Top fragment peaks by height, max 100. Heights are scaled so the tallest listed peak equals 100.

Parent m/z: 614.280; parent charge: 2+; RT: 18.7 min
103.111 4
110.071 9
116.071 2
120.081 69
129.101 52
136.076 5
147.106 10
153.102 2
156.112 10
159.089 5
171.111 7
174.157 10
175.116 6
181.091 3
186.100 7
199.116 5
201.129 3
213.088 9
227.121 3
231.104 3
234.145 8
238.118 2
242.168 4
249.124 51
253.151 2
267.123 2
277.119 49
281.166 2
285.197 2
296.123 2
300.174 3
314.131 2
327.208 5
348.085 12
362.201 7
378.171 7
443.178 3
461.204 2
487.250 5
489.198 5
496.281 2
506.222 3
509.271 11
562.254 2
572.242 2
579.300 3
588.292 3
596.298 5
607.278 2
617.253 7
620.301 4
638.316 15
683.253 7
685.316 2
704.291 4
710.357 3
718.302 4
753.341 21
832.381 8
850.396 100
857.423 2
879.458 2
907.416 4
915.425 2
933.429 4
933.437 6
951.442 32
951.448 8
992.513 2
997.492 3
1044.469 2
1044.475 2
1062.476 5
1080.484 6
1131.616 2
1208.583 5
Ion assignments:
imm(F)	120.081
y_1-H2O	129.101
int(PD)	213.088
y_2	234.145
a_2	249.124
b_2	277.119
y_3	362.201
b_3	378.171
int(ETPD)	443.178
int(PDEF)	489.198
y_4	509.271
b_5-H2O	572.242
int(PDEFQ)	617.253
y_5-H2O	620.301
y_5	638.316
int(PDEFQS)	704.291
y_6	753.341
y_7-H2O	832.381
y_7	850.396
y_8-H2O	933.429
y_8	951.442
y_9-H2O	1062.476
y_9	1080.484
Potential peptides: {"FETPDEFQSK": "99%"}
Modifications: none | Molecular formula: C55H78N12O20 | Calculated mass: 1226.5455 Da | Bond coverage: 8 of 9 | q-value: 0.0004 | Order taken from the database: S9-K10

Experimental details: Proteins were cut into peptides with trypsin.